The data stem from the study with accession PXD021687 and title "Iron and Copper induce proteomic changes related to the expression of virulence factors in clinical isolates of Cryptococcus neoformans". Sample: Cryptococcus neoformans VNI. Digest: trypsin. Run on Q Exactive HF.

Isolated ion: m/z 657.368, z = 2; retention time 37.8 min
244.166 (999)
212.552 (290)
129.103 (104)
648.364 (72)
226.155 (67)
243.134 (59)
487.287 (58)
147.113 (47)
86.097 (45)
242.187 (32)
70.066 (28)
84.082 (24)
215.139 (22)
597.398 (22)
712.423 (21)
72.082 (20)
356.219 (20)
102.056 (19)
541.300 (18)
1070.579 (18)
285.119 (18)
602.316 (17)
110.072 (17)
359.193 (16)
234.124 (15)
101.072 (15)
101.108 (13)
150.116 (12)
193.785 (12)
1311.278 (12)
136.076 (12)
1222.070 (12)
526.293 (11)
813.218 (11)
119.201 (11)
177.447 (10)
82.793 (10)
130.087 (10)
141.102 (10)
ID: ELLKLDDKDPK
Confidence: firm, 99%
Competing matches: none
Modifications: none
Cleavages seen: 8 of 10
Protein: Small subunit ribosomal protein S9 (CNAG_02331, J9VMN2)
Residues the ladder does not order: E1-L2, K4-L5
Matched peaks: 70.066: imm. P | 84.082: imm. K-NH3 | 86.097: imm. L/I | 101.108: imm. K | 102.056: a1 | 129.103: y1-H2O | 130.087: y1-NH3 | 147.113: y1 | 215.139: a2 | 226.155: y2-H2O | 242.187: LK internal | 243.134: b2 | 244.166: y2 | 356.219: b3 | 359.193: y3 | 487.287: y4 | 597.398: b5 | 602.316: y5 | 648.364: p-H2O^2+ | 712.423: b6 | 1070.579: b9